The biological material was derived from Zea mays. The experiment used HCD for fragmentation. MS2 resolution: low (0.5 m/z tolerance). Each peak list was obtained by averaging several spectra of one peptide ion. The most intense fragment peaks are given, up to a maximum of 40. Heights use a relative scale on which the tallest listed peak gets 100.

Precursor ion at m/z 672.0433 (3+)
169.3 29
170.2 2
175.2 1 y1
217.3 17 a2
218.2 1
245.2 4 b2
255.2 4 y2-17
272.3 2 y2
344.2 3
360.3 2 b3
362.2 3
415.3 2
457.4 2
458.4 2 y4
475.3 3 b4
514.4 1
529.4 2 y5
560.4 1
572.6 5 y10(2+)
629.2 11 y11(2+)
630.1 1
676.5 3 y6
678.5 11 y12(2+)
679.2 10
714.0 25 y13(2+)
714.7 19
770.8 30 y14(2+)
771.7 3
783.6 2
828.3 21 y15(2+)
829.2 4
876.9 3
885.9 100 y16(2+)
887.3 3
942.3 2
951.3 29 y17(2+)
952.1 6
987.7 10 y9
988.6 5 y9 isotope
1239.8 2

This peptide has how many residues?
18 residues.

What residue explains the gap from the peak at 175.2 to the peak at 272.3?
The gap is 97.1, which matches proline (P), residue mass 97.1.

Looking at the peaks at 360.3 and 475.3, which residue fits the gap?
Subtraction gives 115.0, which matches the residue mass of aspartate (D) (115.0).

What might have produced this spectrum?
LMDDLAVLRPTIFASVPR (99%)

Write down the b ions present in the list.
b2, b3 and b4.

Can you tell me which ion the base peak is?
mz=885.9; ion=y16(2+); description=the last 16 residues (DDLAVLRPTIFASVPR), charge 2+

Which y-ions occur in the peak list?
y1, y2, y4, y5, y6, y9, y10, y11, y12, y13, y14, y15, y16 and y17.

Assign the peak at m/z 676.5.
m/z 676.5 represents y6, namely the last 6 residues (FASVPR), charge 1+.